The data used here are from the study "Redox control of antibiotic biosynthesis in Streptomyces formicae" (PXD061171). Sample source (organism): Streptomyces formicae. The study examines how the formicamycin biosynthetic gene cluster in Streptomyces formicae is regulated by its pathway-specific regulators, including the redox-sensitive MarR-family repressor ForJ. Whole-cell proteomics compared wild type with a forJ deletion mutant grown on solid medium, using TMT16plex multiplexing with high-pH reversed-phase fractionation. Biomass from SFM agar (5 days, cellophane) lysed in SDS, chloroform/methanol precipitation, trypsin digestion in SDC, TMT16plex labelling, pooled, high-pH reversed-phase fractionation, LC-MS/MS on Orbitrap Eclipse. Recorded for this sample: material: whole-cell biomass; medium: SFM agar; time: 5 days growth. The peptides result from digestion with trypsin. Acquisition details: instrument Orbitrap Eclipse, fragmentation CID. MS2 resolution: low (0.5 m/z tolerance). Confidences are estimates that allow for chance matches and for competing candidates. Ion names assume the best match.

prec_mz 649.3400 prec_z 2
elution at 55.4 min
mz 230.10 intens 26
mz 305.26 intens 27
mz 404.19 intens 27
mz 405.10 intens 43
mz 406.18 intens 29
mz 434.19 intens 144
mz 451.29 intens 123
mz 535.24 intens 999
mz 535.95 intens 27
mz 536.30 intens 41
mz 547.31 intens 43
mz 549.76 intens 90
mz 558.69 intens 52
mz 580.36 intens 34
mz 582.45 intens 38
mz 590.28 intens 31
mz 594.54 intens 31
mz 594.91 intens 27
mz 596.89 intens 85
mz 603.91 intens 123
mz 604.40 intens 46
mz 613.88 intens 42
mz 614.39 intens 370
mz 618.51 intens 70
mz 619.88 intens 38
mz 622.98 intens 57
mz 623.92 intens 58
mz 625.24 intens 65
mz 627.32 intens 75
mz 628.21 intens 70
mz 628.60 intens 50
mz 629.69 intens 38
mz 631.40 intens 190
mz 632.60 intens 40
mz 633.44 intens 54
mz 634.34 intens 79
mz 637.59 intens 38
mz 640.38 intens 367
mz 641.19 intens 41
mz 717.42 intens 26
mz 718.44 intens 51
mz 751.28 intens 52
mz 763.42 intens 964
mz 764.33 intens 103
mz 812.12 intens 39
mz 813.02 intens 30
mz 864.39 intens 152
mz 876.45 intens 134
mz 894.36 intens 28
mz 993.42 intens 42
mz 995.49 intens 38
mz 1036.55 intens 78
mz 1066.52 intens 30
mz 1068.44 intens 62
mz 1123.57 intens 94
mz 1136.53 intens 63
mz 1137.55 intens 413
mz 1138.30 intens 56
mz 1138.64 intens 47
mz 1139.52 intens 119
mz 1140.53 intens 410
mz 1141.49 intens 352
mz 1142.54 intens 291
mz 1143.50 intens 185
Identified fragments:
y4: 535.24
y6 +TD: 751.28
y7 +L: 864.39
b1 +[TMTpro]-E: 434.19
b2 +L: 547.31
b4 +TD: 763.42
b5 +I: 876.45
b6 +C[Carbamidomethyl]: 1036.55
b7 +S: 1123.57
y3-18: 404.19
y3-17: 405.10
p-18^2+: 640.38
b4 13C: 764.33
Best match: [TMTpro]-ELTDIC[Carbamidomethyl]SR 0.99
Molecular formula: C47[13C]7H93N13[15N]2O19S; Mass error: -1.1 ppm; Cleavages seen: 6 of 7; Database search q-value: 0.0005; From protein: Putative integral membrane protein (KY5_3839, A0A291QBJ5); Species: Streptomyces formicae; Residues whose order the peaks leave open: T3-D4